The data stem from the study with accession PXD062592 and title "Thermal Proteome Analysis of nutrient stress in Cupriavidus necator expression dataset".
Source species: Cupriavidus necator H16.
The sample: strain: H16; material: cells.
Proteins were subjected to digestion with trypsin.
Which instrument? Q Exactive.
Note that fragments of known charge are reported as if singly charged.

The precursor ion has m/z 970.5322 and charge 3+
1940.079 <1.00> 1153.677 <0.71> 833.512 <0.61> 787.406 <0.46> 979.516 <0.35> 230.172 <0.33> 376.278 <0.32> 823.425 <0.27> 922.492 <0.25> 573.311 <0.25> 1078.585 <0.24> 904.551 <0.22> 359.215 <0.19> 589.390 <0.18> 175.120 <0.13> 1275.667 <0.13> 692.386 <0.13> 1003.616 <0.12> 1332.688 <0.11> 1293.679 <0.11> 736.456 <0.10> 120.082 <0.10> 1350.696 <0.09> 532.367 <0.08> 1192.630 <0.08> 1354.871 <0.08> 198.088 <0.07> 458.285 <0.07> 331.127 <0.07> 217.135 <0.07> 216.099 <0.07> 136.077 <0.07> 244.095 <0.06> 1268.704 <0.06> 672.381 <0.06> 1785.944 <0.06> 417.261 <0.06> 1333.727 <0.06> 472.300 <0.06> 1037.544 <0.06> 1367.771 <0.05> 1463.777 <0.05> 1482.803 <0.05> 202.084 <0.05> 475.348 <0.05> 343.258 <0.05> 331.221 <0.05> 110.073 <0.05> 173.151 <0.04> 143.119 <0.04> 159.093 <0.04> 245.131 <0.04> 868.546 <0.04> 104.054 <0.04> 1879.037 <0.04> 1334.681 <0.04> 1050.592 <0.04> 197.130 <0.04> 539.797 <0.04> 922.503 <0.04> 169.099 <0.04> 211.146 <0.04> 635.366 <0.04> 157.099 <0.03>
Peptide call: [+229.1629]-LEYGMVGVNTGLISNEVAPFGGVK[+229.1629] (high)
Modifications: a TMT 6/10/11-plex tag on the N-terminus and a TMT 6/10/11-plex tag on K24; Calculated monoisotopic mass: 2908.5774 Da; Share of listed intensity explained: 56%; Bond coverage: 21 of 23; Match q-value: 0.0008; Taxon: Cupriavidus necator; Precursor neutral mass: 2908.575 Da; Order not fixed by the main ion series: S14-E16
Interpreted peaks:
1940.079 <1.00>[unknown] 1153.677 <0.71>[unknown] 833.512 <0.61>[y6] 787.406 <0.46>[unknown] 979.516 <0.35>[b7] 230.172 <0.33>[tag ion] 376.278 <0.32>[y1] 823.425 <0.27>[b5] 922.492 <0.25>[b6] 573.311 <0.25>[unknown] 1078.585 <0.24>[b8] 904.551 <0.22>[y7] 359.215 <0.19>[unknown] 589.390 <0.18>[y4] 175.120 <0.13>[unknown] 1275.667 <0.13>[b10-H2O] 692.386 <0.13>[b4] 1003.616 <0.12>[y8] 1332.688 <0.11>[b11-H2O] 1293.679 <0.11>[b10] 736.456 <0.10>[y5] 120.082 <0.10>[F immonium] 1350.696 <0.09>[b11] 532.367 <0.08>[y3] 1192.630 <0.08>[b9] 1354.871 <0.08>[unknown] 198.088 <0.07>[internal-NT-H2O] 458.285 <0.07>[unknown] 331.127 <0.07>[internal-SNE] 217.135 <0.07>[internal-PF-CO] 216.099 <0.07>[internal-NT] 136.077 <0.07>[Y immonium] 244.095 <0.06>[internal-NE] 1268.704 <0.06>[unknown] 672.381 <0.06>[unknown] 1785.944 <0.06>[unknown] 417.261 <0.06>[y6++] 1333.727 <0.06>[y11] 472.300 <0.06>[b2] 1037.544 <0.06>[unknown] 1367.771 <0.05>[unknown] 1463.777 <0.05>[b12] 1482.803 <0.05>[unknown] 202.084 <0.05>[internal-SN] 475.348 <0.05>[y2] 343.258 <0.05>[b1] 331.221 <0.05>[unknown] 110.073 <0.05>[unknown] 173.151 <0.04>[unknown] 143.119 <0.04>[unknown] 159.093 <0.04>[unknown] 245.131 <0.04>[internal-PF] 868.546 <0.04>[unknown] 104.054 <0.04>[M immonium] 1879.037 <0.04>[unknown] 1334.681 <0.04>[unknown] 1050.592 <0.04>[a8] 197.130 <0.04>[unknown] 539.797 <0.04>[unknown] 922.503 <0.04>[unknown] 169.099 <0.04>[internal-AP] 211.146 <0.04>[unknown] 635.366 <0.04>[b3] 157.099 <0.03>[internal-VG]